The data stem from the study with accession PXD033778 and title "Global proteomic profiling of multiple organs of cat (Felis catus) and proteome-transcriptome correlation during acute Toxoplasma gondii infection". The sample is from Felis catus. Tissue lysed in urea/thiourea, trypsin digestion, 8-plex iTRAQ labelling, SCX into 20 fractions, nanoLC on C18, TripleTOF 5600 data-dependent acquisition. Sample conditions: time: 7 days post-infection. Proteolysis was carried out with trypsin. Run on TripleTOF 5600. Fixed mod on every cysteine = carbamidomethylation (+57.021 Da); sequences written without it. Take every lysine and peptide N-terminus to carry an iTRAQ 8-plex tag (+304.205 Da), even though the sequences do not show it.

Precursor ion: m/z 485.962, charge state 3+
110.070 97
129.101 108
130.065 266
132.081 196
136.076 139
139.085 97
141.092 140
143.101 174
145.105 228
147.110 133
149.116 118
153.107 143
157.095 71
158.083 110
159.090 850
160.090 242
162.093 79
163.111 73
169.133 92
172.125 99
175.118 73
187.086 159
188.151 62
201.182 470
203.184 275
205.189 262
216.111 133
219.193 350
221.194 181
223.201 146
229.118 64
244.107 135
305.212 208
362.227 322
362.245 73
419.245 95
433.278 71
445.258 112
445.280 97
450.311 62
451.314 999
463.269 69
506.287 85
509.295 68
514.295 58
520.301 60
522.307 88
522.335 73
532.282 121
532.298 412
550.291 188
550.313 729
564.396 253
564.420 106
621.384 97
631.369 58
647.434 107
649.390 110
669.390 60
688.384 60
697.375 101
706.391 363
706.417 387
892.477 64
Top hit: GTSVGWLK - 99%
Modified residues: only the fixed ones
Theoretical neutral mass: 1454.8707 Da
Explained intensity: 41%
Bonds covered: 7 of 7
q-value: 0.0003
Source protein: Choline dehydrogenase (CHDH, A0ABI7ZAN6)
Protein positions: 459-466
Observed mass: 1454.864 Da
Order not shown by the fragments: none
Identified fragments:
159.090 immonium W
305.212 whole tag
362.227 b1
445.280 y5-NH3 2+
451.314 y1
463.269 b2
522.307 a3
532.298 b3-H2O
550.313 b3
564.396 y2
621.384 a4
631.369 b4-H2O
649.390 b4
688.384 b5-H2O
706.391 b5
892.477 b6